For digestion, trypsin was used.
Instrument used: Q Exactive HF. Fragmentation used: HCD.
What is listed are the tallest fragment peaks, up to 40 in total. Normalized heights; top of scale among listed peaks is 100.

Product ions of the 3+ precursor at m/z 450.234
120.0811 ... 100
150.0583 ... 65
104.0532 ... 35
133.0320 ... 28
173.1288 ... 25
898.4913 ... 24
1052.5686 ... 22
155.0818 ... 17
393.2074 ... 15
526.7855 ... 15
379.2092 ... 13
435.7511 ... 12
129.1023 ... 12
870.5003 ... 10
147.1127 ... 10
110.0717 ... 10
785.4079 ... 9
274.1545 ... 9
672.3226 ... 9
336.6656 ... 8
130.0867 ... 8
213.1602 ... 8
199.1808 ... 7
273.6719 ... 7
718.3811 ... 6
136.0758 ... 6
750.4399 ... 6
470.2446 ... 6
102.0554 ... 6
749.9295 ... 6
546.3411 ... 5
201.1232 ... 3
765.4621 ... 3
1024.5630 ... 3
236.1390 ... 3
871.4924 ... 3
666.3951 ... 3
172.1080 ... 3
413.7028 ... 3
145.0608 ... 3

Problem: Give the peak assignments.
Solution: F immonium (120.0811) | y1 (150.0583) | M immonium (104.0532) | b8 (898.4913) | b10 (1052.5686) | int PG (155.0818) | b7^2 (393.2074) | b10^2 (526.7855) | a8 (870.5003) | H immonium (110.0717) | b7 (785.4079) | b6 (672.3226) | b6^2 (336.6656) | b2 (145.0608)

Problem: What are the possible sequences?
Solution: GSSFHRIIPGFM
Conf.: 99%
Close rivals: none close

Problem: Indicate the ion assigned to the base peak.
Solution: m/z 120.0811 is F immonium: the immonium ion of phenylalanine.